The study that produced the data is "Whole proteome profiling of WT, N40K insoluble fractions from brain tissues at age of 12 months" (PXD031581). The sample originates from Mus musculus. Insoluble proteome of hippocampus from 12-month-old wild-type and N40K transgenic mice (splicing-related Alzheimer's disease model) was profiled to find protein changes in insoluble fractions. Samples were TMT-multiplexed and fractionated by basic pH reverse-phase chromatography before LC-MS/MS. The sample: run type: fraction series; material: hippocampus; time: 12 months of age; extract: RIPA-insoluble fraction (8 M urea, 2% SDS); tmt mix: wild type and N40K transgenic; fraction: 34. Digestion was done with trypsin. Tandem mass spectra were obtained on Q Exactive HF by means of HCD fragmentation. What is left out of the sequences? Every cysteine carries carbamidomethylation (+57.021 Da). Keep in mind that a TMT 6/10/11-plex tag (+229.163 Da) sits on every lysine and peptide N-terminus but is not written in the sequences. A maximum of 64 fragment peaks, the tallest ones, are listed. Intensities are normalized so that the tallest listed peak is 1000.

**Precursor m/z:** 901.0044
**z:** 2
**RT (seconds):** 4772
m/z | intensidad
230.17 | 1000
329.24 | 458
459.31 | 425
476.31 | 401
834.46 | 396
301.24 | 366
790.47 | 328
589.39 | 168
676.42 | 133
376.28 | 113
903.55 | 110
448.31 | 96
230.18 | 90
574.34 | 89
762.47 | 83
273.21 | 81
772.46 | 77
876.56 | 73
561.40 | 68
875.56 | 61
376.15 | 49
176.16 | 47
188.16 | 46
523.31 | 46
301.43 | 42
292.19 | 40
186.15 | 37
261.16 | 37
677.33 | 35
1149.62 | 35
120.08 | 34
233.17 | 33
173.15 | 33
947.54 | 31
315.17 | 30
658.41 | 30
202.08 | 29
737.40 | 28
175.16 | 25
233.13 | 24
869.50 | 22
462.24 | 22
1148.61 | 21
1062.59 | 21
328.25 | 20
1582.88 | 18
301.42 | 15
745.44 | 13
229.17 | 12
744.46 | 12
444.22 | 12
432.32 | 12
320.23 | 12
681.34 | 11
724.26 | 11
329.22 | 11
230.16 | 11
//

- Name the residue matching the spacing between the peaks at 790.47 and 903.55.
  A difference of 113.08 is observed; it matches leucine or isoleucine (L/I), residue mass 113.08.

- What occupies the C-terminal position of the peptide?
  K = lysine.

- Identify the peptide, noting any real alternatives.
  VFISNIPYDM(ox)K
Probability correct: 99%
Runners-up: none found

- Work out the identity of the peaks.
  imm F 120.08, SN internal 202.08, cleaved tag 230.17, FI-CO internal 233.17, FI internal 261.16, a1 301.24, ISN internal 315.17, b1 329.24, PYD internal 376.15, y1 376.28, a2 448.31, y2-CH4SO 459.31, FISN internal 462.24, b2 476.31, y2 523.31, a3 561.40, y3-CH4SO 574.34, b3 589.39, b4-H2O 658.41, b4 676.42, y4-CH4SO 737.40, a5 762.47, b5-H2O 772.46, b5 790.47, y5-CH4SO 834.46, a6 875.56, b6 903.55, y6-CH4SO 947.54, y8-CH4SO 1148.61